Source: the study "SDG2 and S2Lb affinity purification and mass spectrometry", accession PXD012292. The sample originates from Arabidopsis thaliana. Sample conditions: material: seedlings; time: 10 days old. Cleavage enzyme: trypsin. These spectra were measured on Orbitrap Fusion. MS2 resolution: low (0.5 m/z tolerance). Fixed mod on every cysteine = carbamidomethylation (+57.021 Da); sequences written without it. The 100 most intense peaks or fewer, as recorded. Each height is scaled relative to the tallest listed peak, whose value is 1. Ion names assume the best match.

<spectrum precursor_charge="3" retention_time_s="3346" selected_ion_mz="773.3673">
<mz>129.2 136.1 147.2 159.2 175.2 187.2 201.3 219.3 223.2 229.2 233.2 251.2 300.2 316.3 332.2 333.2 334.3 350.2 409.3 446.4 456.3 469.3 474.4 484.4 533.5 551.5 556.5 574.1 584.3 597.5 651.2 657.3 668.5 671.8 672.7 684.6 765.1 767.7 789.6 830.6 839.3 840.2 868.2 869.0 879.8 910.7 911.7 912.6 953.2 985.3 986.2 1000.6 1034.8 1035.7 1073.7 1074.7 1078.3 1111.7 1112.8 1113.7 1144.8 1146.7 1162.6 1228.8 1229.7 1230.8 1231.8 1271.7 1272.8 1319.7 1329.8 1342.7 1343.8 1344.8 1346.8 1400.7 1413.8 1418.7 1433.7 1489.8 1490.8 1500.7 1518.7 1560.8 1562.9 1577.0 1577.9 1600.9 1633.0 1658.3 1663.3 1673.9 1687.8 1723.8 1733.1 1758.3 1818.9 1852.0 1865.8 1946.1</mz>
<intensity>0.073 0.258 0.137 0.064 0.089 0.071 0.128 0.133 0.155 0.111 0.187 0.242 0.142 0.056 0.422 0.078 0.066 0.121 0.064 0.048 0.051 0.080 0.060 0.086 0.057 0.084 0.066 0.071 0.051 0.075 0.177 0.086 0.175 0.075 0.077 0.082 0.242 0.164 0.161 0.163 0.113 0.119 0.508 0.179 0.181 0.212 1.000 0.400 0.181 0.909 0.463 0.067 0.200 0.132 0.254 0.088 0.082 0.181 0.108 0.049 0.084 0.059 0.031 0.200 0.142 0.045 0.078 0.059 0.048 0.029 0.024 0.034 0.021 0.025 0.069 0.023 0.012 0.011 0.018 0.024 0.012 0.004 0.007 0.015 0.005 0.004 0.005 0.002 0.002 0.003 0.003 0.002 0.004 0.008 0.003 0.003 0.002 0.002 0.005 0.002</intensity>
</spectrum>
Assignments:
147.2 y1 +K
409.3 y3 +YV
551.5 y5 +AA
1111.7 y11
556.5 y11++
1271.7 y12 +C
1342.7 y13 +A
671.8 y13++
1489.8 y14 +M(ox)
839.3 y16++ +TS
868.2 y17++ +G
911.7 y18++ +S
985.3 y19++ +F
657.3 y19+++
1034.8 y20++ +V
1078.3 y21++ +S
251.2 b2 +YS
350.2 b3 +V
584.3 b5 +FS
129.2 y1-H2O
229.2 y2-NH3
533.5 y5-H2O
830.6 y16-H2O++
233.2 b2-H2O
332.2 b3-H2O
223.2 a2
469.3 a4
767.7 precursor-H2O+++
136.1 immonium Y
1112.8 y11 isotope
1272.8 y12 isotope
1343.8 y13 isotope
1490.8 y14 isotope
Likeliest peptide: YSVFSGTSM(ox)ACPHVAGVAAYVK
Confidence in the match: secure, 99%
Error: -3.0 ppm; Matched intensity: 52%; Cleavages seen: 13 of 21; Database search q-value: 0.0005; Order not shown by the fragments: T7-S8, P12-V17, Y20-V21